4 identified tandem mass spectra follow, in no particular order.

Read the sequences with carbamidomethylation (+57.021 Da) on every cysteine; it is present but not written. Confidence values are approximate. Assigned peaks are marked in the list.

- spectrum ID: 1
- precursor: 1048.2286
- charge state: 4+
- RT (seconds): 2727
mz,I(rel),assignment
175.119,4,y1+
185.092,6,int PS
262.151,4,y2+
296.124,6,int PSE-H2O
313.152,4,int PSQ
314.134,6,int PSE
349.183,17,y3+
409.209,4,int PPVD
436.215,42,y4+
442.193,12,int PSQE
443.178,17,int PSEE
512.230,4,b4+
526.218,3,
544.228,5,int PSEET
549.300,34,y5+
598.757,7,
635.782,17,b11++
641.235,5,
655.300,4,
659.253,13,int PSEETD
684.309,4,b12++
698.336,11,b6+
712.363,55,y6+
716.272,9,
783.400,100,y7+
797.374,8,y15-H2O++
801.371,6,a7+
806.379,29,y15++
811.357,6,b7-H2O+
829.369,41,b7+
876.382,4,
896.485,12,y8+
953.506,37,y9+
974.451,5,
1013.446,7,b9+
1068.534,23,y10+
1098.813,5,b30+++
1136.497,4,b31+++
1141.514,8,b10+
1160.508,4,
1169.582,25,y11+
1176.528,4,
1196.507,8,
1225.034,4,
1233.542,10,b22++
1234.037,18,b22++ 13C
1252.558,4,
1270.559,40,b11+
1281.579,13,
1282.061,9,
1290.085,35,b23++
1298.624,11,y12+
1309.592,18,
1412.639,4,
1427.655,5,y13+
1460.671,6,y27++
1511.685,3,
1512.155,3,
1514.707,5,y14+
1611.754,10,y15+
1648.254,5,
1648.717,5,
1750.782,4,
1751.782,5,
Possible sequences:
- KHMDSVMPSQEPPVDDKNEDADLPSEETDGIAYISSSR (almost certain)
Theoretical neutral mass: 4188.8740 Da | Share of listed intensity explained: 85% | From protein: Protein kinase C zeta type (PRKCZ, Q05513)

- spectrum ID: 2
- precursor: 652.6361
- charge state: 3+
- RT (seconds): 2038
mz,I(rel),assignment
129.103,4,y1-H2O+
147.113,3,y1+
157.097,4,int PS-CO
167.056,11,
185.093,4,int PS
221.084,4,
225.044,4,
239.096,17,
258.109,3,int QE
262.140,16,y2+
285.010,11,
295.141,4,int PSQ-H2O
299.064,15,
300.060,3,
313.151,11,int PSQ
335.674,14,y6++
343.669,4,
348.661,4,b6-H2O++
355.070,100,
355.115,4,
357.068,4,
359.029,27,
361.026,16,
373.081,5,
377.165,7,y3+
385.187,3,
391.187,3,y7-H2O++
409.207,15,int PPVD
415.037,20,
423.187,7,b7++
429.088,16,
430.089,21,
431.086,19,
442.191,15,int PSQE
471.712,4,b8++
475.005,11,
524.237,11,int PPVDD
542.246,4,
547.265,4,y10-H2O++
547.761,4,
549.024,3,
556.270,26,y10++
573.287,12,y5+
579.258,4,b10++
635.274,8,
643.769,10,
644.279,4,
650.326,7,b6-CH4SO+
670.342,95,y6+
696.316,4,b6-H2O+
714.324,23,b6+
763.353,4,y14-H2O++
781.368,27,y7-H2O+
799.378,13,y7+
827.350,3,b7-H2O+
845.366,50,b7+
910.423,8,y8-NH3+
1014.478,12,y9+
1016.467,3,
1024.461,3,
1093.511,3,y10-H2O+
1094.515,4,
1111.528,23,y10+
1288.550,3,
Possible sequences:
- KHM(ox)DSVMPSQEPPVDDK (almost certain)
Theoretical neutral mass: 1954.8765 Da | Share of listed intensity explained: 55% | From protein: Protein kinase C zeta type (PRKCZ, Q05513)

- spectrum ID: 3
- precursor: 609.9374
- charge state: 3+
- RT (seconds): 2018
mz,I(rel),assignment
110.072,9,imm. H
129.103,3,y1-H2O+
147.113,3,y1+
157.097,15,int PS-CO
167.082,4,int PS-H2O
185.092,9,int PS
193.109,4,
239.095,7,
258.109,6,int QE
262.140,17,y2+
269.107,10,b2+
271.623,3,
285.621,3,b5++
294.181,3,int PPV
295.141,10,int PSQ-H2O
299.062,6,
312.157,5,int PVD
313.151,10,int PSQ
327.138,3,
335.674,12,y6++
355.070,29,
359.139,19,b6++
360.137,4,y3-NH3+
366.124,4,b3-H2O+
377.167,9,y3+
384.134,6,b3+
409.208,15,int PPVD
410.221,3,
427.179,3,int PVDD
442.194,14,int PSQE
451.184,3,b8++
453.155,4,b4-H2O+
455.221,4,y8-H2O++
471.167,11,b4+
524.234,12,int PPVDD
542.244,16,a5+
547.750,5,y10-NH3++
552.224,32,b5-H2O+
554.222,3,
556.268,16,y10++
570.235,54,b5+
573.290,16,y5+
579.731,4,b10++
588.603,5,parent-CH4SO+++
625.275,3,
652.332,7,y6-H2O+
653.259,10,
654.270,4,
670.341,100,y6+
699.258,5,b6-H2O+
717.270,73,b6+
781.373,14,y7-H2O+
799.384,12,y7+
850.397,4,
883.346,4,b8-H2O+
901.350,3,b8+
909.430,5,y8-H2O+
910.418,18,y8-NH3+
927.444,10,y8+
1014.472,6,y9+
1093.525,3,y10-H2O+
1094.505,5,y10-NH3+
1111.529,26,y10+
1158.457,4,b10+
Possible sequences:
- HMDSVM(ox)PSQEPPVDDK (almost certain)
Theoretical neutral mass: 1826.7815 Da | Share of listed intensity explained: 89% | From protein: Protein kinase C zeta type (PRKCZ, Q05513)

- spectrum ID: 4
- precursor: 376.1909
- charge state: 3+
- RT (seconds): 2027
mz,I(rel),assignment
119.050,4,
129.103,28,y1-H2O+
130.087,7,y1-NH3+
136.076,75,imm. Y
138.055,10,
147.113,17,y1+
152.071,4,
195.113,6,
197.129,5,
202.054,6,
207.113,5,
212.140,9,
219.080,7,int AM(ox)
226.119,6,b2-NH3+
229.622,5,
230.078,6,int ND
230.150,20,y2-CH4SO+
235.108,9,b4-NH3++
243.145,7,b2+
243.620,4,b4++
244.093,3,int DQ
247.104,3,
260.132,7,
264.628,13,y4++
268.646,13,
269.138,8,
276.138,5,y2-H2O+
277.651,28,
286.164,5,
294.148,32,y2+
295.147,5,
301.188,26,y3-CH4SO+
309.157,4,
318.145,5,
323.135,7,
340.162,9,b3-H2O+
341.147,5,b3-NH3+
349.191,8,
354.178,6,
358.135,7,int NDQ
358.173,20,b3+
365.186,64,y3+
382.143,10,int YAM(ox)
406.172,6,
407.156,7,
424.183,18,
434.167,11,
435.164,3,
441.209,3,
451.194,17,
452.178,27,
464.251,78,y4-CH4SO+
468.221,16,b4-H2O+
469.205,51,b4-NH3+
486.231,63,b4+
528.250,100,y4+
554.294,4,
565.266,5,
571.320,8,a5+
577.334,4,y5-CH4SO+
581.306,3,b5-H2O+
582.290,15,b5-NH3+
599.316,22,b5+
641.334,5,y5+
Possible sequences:
- KNDQIYAM(ox)K (almost certain)
Theoretical neutral mass: 1125.5488 Da | Share of listed intensity explained: 75% | From protein: Protein kinase C zeta type (PRKCZ, Q05513)

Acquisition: The analysed material came from Homo sapiens. enzyme=trypsin. Dissociation method: HCD.